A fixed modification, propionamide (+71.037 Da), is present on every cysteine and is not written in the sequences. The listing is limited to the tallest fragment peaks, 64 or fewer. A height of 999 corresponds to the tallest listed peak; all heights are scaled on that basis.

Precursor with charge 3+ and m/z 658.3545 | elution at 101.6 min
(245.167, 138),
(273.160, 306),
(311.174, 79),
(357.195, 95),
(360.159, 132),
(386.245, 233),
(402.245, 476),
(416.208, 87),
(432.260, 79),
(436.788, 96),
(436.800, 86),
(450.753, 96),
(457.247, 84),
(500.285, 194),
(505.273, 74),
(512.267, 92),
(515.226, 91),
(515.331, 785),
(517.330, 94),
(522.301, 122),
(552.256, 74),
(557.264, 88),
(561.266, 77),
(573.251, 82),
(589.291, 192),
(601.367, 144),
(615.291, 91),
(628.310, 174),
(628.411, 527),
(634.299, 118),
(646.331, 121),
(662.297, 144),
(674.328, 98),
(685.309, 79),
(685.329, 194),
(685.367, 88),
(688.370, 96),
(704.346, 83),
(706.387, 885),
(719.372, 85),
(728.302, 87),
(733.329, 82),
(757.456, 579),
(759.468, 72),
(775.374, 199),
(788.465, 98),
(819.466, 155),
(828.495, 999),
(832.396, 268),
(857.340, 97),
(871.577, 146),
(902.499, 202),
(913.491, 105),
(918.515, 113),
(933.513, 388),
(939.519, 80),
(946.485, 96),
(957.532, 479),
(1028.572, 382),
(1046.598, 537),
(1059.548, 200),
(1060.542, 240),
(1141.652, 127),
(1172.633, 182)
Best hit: AVWAEAGFLAEAELLNLR
Est. probability: 99%
Modifications: none
Elemental formula: C91H141N23O26
Precursor mass error: -0.1 ppm
Share of listed intensity explained: 41%
Bonds covered: 12 of 17
Observed mass: 1972.042 Da
Cleavage: one end was not made by the enzyme
Residues whose order the peaks leave open: A1-W3, A4-E5, N16-R18
Annotation: {"y3": 402.245, "y4": 515.331, "y5": 628.411, "y6": 757.456, "y7": 828.495, "y8": 957.532, "y9": 1028.572, "y10": 1141.652, "b3": 357.195, "b5": 557.264, "b6": 628.310, "b7": 685.329, "b8": 832.396, "y8-H2O": 939.519}

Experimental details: The analysed material came from Homo sapiens. Conditions of this sample: material: cerebral cortex; clinical group: chronic traumatic encephalopathy; extract: sarkosyl-insoluble fraction. The proteins underwent trypsin digestion. Measured on timsTOF Pro.